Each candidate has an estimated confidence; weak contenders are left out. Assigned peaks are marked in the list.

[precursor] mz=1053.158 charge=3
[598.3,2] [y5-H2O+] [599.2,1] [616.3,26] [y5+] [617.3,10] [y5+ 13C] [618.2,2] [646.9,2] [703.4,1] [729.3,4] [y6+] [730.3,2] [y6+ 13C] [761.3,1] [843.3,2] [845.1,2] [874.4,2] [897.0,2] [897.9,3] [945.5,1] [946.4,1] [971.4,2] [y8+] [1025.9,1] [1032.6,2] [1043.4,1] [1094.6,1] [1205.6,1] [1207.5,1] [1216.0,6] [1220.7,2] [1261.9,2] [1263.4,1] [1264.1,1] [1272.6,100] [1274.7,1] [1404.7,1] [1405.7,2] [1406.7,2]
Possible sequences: {"(+229.16)-GMEVDIASGMAIEQMC(+57.02)YAQNIPTQDR": "90%"}
Molecular formula: C128[13C]4H214N35[15N]O45S4
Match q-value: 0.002
From protein: Enoyl-CoA hydratase domain-containing protein 2, mitochondrial (Echdc2, Q3TLP5)
Protein positions: 253-278
Taxon: Mus musculus

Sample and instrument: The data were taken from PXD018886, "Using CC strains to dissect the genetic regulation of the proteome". Sample: Mus musculus. Sample details: material: liver; strain: Collaborative Cross inbred strains (mixed); mixed: 10 Collaborative Cross mice of both sexes plus pooled reference channel. Peptides were produced with trypsin as the protease. Mass spectrometer: Orbitrap Fusion Lumos. Fragmentation method: CID. The fragment scans are low resolution (about ±0.5 m/z).